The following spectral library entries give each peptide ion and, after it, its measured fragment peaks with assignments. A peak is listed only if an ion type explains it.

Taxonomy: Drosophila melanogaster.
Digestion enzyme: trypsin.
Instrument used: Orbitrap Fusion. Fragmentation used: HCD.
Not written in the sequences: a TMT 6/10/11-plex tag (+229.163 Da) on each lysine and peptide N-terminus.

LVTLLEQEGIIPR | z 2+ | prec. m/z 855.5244
"175.119","0.11" y1
"230.170","1.00" whole tag
"240.098","0.05" int. EQ-H2O
"243.133","0.04" int. LE
"255.145","0.26" y2-NH3
"258.108","0.07" int. EQ
"272.171","0.29" y2
"315.129","0.06" int. QEG
"315.259","0.39" a1
"343.254","0.76" b1
"368.228","0.06" y3-NH3
"385.255","0.06" y3
"414.327","0.11" a2
"442.322","0.36" b2
"525.360","0.05" b3-H2O
"543.369","0.36" b3
"555.361","0.43" y5
"628.458","0.05" a4
"638.443","0.07" b4-H2O
"656.454","0.38" b4
"684.402","0.06" y6
"769.537","0.32" b5
"812.462","0.28" y7
"846.516","0.06" parent-H2O²⁺
"847.016","0.08" parent-H2O²⁺+i
"898.580","0.35" b6
"941.504","0.20" y8
"1026.638","0.11" b7
"1054.588","0.26" y9
"1155.681","0.10" b8
"1167.672","0.18" y10
"1212.701","0.24" b9
"1268.719","0.48" y11
"1325.787","0.09" b10
"1367.787","0.42" y12
Reliability: 0.99

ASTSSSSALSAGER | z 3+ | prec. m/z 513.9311
"158.092","0.08" y1-NH3
"159.076","0.07" int. SA
"175.119","0.30" y1
"187.071","0.07" int. GE
"216.097","0.03" int. SAG
"230.170","0.11" whole tag
"273.212","0.06" a1
"287.134","0.03" y2-NH3
"301.206","0.10" b1
"344.155","0.11" y3-NH3
"361.182","0.19" y3
"370.228","0.03" b2-H2O
"388.238","0.13" b2
"415.192","0.06" y4-NH3
"432.219","0.29" y4
"461.291","0.05" a3
"471.275","0.13" b3-H2O
"489.286","0.28" b3
"501.240","0.04" y5-H2O
"502.224","0.06" y5-NH3
"519.251","1.00" y5
"548.323","0.07" a4
"558.307","0.31" b4-H2O
"576.318","0.40" b4
"614.324","0.04" y6-H2O
"632.335","0.55" y6
"635.354","0.08" a5
"645.339","0.21" b5-H2O
"663.349","0.26" b5
"703.372","0.24" y7
"722.387","0.06" a6
"732.371","0.22" b6-H2O
"750.381","0.15" b6
"790.403","0.17" y8
"809.418","0.07" a7
"819.403","0.35" b7-H2O
"837.413","0.22" b7
"877.435","0.06" y9
"880.456","0.07" a8
"890.440","0.08" b8-H2O
"908.450","0.17" b8
Reliability: 0.99

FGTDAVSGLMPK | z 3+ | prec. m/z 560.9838
"120.081","0.02" imm F
"230.170","0.22" whole tag
"237.167","0.12" y2²⁺
"240.133","0.02" int. AVS-H2O
"258.144","0.03" int. AVS
"376.274","0.29" y1
"377.237","0.03" b1
"434.258","0.02" b2
"473.327","1.00" y2
"535.307","0.02" b3
"604.367","0.10" y3
"650.333","0.43" b4
"693.374","0.03" a5
"721.370","0.48" b5
"774.471","0.02" y5
"792.443","0.03" a6
"820.438","0.10" b6
"861.506","0.03" y6
"889.459","0.02" b7-H2O
"907.470","0.05" b7
"936.496","0.02" a8
"946.480","0.07" b8-H2O
"964.491","0.31" b8
"1049.580","0.04" a9
"1077.574","0.04" b9
"1078.578","0.05" b9+i
Reliability: 0.99

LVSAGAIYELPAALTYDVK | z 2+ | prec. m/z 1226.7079
"136.076","0.04" imm Y
"141.102","0.02" int. PA-CO
"169.097","0.06" int. PA
"230.170","0.92" whole tag
"240.134","0.14" int. PAA
"282.181","0.02" int. LPA
"287.135","0.04" int. SAGA
"293.113","0.05" int. YE
"315.259","0.32" a1
"343.254","0.66" b1
"353.217","0.07" int. LPAA
"376.275","0.45" y1
"380.144","0.03" int. TYD
"406.196","0.05" int. IYE
"414.327","0.12" a2
"442.322","0.54" b2
"454.265","0.05" int. PAALT
"475.343","0.89" y2
"501.359","0.04" a3
"511.342","0.05" b3-H2O
"529.354","0.38" b3
"572.396","0.10" a4
"582.381","0.08" b4-H2O
"590.370","0.22" y3
"600.391","0.24" b4
"657.412","0.52" b5
"700.454","0.20" a6
"728.449","1.00" b6
"753.432","0.20" y4
"813.539","0.09" a7
"841.533","0.61" b7
"854.481","0.23" y5
"967.564","0.13" y6
"976.601","0.06" a8
"1004.596","0.31" b8
"1038.602","0.13" y7
"1105.644","0.06" a9
"1109.635","0.02" y8
"1133.638","0.62" b9
"1188.681","0.03" y9-H2O
"1206.691","0.48" y9
"1218.727","0.04" a10
"1246.722","0.26" b10
"1319.772","0.09" y10
"1414.810","0.03" b12
"1448.810","0.05" y11
"1611.879","0.05" y12
"1724.969","0.02" y13
Reliability: 0.99